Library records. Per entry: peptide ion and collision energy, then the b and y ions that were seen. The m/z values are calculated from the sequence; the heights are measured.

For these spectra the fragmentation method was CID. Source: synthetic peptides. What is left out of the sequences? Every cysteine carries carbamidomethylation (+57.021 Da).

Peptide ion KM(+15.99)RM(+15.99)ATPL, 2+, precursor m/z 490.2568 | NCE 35
229.155	100	y(2)
376.183	20	b(6)²⁺
424.710	13	b(7)²⁺
426.209	67	y(7)²⁺
432.239	7	b(3)
650.311	7	b(5)
751.359	40	b(6)
851.411	27	y(7)

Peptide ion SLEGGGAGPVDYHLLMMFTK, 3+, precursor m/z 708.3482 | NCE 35
201.123	1	b(2)
330.166	4	b(3)
387.187	1	b(4)
444.209	2	b(5)
501.230	1	b(6)
510.772	1	y(8)²⁺
526.269	2	y(4)
572.267	5	b(7)
592.304	7	y(9)²⁺
629.289	6	b(8)
649.817	4	y(10)²⁺
657.310	2	y(5)
677.325	2	b(14)²⁺
699.351	4	y(11)²⁺
747.878	10	y(12)²⁺
770.394	2	y(6)
776.389	67	y(13)²⁺
811.907	8	y(14)²⁺
840.418	21	y(15)²⁺
868.929	26	y(16)²⁺
883.478	2	y(7)
897.439	99	y(17)²⁺
940.437	3	b(11)
961.961	100	y(18)²⁺
988.966	2	b(19)²⁺
1183.600	1	y(9)

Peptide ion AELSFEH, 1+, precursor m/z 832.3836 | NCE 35
285.119	17	y(2)
314.171	7	b(3)
401.203	4	b(4)
432.188	31	y(3)
519.220	38	y(4)
548.271	8	b(5)
632.304	100	y(5)
677.314	34	b(6)
761.346	4	y(6)

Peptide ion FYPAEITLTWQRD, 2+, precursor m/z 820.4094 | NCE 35
290.146	2	y(2)
311.139	2	b(2)
418.204	5	y(3)
479.229	1	b(4)
604.284	14	y(4)
608.271	4	b(5)
616.817	1	y(10)²⁺
665.344	100	y(11)²⁺
705.331	20	y(5)
721.356	9	b(6)
746.875	4	y(12)²⁺
753.891	30	b(12)²⁺
919.463	15	y(7)
935.487	7	b(8)
1032.547	6	y(8)
1036.535	6	b(9)
1161.590	4	y(9)
1222.614	2	b(10)
1329.680	11	y(11)
1350.673	3	b(11)

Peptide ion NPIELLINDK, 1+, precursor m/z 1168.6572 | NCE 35
376.183	5	y(3)
454.230	21	b(4)
489.267	18	y(4)
567.314	58	b(5)
602.351	26	y(5)
680.398	100	b(6)
715.435	29	y(6)
793.482	39	b(7)
844.477	32	y(7)
907.525	6	b(8)
957.562	14	y(8)
1022.552	19	b(9)
1054.614	22	y(9)

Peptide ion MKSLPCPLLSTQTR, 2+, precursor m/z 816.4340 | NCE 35
260.143	3	b(2)
347.175	2	b(3)
407.701	8	b(7)²⁺
460.259	11	b(4)
505.273	5	y(4)
538.282	2	y(9)²⁺
557.312	1	b(5)
586.808	11	y(10)²⁺
592.305	10	y(5)
614.825	2	b(11)²⁺
643.350	4	y(11)²⁺
686.866	1	y(12)²⁺
705.389	5	y(6)
717.342	4	b(6)
750.914	3	y(13)²⁺
915.526	23	y(8)
927.479	2	b(8)
1040.563	5	b(9)
1075.556	5	y(9)
1127.595	1	b(10)
1172.609	100	y(10)
1285.693	7	y(11)
1356.701	1	b(12)
1372.725	15	y(12)
1457.749	2	b(13)